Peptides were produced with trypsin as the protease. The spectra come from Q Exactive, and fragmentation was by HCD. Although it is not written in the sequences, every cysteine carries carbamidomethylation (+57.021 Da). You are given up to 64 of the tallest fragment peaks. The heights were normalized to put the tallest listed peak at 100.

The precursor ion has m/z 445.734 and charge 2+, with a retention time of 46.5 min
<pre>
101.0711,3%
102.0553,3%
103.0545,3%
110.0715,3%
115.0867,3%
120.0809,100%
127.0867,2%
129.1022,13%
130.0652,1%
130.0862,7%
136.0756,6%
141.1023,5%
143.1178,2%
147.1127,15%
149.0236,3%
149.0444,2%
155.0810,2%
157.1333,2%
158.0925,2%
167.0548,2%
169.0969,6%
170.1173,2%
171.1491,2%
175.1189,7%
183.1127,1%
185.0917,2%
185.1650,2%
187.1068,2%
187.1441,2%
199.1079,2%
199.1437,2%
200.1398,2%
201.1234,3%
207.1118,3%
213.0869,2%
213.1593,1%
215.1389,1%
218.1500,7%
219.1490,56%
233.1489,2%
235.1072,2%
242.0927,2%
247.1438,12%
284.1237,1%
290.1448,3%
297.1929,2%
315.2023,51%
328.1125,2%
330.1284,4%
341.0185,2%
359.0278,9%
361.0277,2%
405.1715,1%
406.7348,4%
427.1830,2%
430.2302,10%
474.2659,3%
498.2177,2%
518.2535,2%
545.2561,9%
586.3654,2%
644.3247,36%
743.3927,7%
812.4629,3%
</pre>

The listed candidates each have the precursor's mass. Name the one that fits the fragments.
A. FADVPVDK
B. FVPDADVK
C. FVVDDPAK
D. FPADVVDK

The answer is C. A count of matched b and y ions gives 2 for A, 4 for B, 8 for C and 2 for D.

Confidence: 0.99
Peak annotations: y1 at 147.1127, y2 at 218.1500, y3 at 315.2023, y4 at 430.2302, y5 at 545.2561, y6 at 644.3247, y7 at 743.3927, b2 at 247.1438, y1-H2O at 129.1022, y1-NH3 at 130.0862, y2-H2O at 200.1398, y2-NH3 at 201.1234, y3-H2O at 297.1929, a2 at 219.1490, internal-PA-CO at 141.1023, internal-PA at 169.0969, internal-VV-CO at 171.1491, internal-DP-CO at 185.0917, internal-VV at 199.1437, internal-DP at 213.0869, internal-DPA at 284.1237, internal-DDP at 328.1125, internal-VDD at 330.1284, internal-VDDP at 427.1830, imm. F at 120.0809